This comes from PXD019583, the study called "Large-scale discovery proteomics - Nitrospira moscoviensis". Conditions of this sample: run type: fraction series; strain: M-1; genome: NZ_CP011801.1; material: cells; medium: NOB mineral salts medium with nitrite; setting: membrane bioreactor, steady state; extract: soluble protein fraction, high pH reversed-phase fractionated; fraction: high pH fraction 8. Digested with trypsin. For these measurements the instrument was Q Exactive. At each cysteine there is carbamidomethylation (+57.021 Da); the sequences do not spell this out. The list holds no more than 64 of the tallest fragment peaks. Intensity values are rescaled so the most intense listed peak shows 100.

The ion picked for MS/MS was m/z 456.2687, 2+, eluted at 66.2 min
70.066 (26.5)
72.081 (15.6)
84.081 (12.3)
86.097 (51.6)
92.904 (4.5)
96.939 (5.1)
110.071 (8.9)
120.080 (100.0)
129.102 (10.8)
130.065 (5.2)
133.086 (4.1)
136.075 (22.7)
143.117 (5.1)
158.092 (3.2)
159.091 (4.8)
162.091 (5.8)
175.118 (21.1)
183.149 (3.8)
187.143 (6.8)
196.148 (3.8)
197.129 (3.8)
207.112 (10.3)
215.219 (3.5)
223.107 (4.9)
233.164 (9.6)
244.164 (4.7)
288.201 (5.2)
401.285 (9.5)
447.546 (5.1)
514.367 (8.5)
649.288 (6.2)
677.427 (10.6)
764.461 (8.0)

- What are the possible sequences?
  FSYLLLR
Confidence: near certain, 98%

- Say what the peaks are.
  immonium F 120.08, immonium L/I 86.10, immonium Y 136.08, y1 175.12, y5 677.43, a2 207.11, y3 401.29, y4 514.37, y6 764.46, y2 288.20, y1-17 158.09

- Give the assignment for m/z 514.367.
  m/z 514.367 is assigned as y4, that is, the last 4 residues (LLLR), charge 1+.

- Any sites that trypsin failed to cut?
  Zero missed sites.

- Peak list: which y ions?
  y1, y2, y3, y4, y5 and y6.